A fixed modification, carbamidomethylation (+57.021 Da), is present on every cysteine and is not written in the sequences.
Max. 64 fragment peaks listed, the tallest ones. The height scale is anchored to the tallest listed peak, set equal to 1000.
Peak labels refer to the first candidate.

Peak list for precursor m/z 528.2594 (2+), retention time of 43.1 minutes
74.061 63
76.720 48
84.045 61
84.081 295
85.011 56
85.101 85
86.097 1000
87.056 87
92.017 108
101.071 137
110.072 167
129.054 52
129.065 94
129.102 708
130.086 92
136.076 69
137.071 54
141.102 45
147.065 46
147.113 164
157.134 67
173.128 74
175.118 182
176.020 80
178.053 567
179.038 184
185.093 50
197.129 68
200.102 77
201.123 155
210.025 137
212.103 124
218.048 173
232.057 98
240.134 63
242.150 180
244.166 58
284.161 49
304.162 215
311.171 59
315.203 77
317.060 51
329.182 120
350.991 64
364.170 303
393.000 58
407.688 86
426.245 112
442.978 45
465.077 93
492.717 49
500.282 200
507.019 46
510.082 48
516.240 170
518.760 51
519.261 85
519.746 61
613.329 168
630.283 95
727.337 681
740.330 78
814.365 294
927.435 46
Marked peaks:
y1: 175.12
y2: 304.16
y4: 516.24
y5: 630.28
y6: 727.34
y6²⁺: 364.17
y7: 814.37
y7²⁺: 407.69
y8: 927.44
b2: 129.07
b3: 242.15
b4: 329.18
b4-H2O: 311.17
a2: 101.07
precursor-H2O²⁺: 519.26
precursor-NH3²⁺: 519.75
internal-LS-CO: 173.13
internal-SP: 185.09
internal-LS: 201.12
internal-PN: 212.10
Imm-E-H2O: 84.05
Imm-L/I: 86.10
Imm-N: 87.06
Candidate: GALSPNPDER, 99%
Modified residues: none
Elemental formula: C43H70N14O17
Calculated mass: 1054.5043 Da
Share of listed intensity explained: 48%
Cleavages seen: 7 of 9
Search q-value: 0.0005
Measured neutral mass: 1054.504 Da
Order not shown by the fragments: G1-A2, P7-D8

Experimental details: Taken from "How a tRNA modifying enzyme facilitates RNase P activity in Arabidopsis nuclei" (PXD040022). Sample species: Nicotiana benthamiana. The study examines protein partners of Arabidopsis nuclear RNase P and RNase Z, focusing on the tRNA methyltransferase TRM1A. Tagged Arabidopsis TRM1A (CFP-HA) was transiently expressed in Nicotiana benthamiana leaves, alone or together with FLAG-tagged nuclear RNase Z (TRZ3), and co-purifying proteins were identified by immunoprecipitation and mass spectrometry in triplicate. Experimental condition: material: leaves; extract: immunoprecipitation. Proteolysis was carried out with trypsin. Mass spectrometer: Q Exactive.